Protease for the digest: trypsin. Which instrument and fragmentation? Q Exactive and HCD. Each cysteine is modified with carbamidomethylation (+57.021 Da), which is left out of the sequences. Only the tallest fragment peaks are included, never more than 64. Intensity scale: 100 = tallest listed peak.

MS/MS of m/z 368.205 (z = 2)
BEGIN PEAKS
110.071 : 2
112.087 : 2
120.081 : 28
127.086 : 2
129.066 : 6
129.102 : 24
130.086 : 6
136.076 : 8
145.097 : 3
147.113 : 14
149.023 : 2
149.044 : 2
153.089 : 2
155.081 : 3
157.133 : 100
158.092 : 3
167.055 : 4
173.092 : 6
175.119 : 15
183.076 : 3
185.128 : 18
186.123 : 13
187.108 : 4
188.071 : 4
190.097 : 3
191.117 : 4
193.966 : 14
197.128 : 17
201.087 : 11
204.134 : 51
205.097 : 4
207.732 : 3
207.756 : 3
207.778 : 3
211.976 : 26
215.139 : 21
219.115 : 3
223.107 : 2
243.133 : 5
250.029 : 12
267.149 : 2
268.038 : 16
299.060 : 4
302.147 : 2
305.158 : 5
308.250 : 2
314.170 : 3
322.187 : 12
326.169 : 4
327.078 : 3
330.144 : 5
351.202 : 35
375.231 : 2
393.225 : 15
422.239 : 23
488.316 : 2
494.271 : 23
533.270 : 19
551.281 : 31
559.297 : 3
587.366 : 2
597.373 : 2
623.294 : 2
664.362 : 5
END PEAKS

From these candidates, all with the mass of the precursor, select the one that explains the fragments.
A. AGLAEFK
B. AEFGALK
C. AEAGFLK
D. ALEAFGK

Candidate D, ALEAFGK.

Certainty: confident
Matched peaks:
  147.113 y1
  204.134 y2
  351.202 y3
  422.239 y4
  551.281 y5
  664.362 y6
  185.128 b2
  314.170 b3
  129.102 y1-H2O
  130.086 y1-NH3
  186.123 y2-H2O
  187.108 y2-NH3
  533.270 y5-H2O
  157.133 a2
  173.092 int(EA-CO)
  183.076 int(EA-H2O)
  201.087 int(EA)
  205.097 int(FG)
  215.139 int(LE-CO)
  243.133 int(LE)
  120.081 Imm-F